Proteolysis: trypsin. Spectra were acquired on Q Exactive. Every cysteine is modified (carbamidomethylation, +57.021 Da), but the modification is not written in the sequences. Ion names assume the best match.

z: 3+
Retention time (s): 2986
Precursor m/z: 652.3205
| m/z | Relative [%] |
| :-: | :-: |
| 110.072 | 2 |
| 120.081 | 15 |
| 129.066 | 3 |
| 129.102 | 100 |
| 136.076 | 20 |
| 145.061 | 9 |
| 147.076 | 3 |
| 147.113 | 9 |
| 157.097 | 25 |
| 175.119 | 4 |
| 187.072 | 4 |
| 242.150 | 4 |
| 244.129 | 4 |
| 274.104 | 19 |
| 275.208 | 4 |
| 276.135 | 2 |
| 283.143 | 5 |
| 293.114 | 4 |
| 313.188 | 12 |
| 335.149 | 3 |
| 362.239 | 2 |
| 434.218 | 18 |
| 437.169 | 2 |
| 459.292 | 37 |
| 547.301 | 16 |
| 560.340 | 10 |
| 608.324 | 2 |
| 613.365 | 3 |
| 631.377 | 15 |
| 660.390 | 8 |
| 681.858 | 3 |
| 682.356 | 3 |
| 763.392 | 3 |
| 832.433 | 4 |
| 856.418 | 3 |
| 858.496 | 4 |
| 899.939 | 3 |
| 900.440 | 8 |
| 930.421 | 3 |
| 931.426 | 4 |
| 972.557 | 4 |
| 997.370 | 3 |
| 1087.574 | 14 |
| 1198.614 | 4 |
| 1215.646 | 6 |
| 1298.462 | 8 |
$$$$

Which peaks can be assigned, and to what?
- 147.11: y1 +K
- 275.21: y2 +K
- 362.24: y3 +S
- 459.29: y4 +P
- 560.34: y5 +T
- 631.38: y6 +A
- 858.50: y8 +NL
- 972.56: y9 +N
- 1087.57: y10 +D
- 1215.65: y11 +Q
- 608.32: y11++
- 681.86: y12++ +F
- 763.39: y13++ +Y
- 856.42: y15++ +GE
- 899.94: y16++ +S
- 157.10: b2 +GV
- 244.13: b3 +S
- 613.37: y6-H2O
- 1198.61: y11-NH3
- 283.14: b4-H2O
- 129.10: a2
- 145.06: internal SG
- 187.07: internal GE
- 274.10: internal SGE
- 276.14: internal FQ
- 293.11: internal EY
- 313.19: internal PSK
- 437.17: internal SGEY
- 120.08: F immonium
- 136.08: Y immonium
- 682.36: y12++ isotope

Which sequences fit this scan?
GVSGEYFQDNNLATPSKK, probability 99%

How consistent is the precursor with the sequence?
From the calculated m/z, 652.3217, an error of -1.8 ppm follows.

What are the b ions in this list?
b2 and b3.

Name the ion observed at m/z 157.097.
The signal at m/z 157.097 is annotated b2: the first 2 residues (GV), charge 1+.

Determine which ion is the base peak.
Ion: a2. m/z: 129.102. Corresponds to the first 2 residues (GV), charge 1+, minus CO.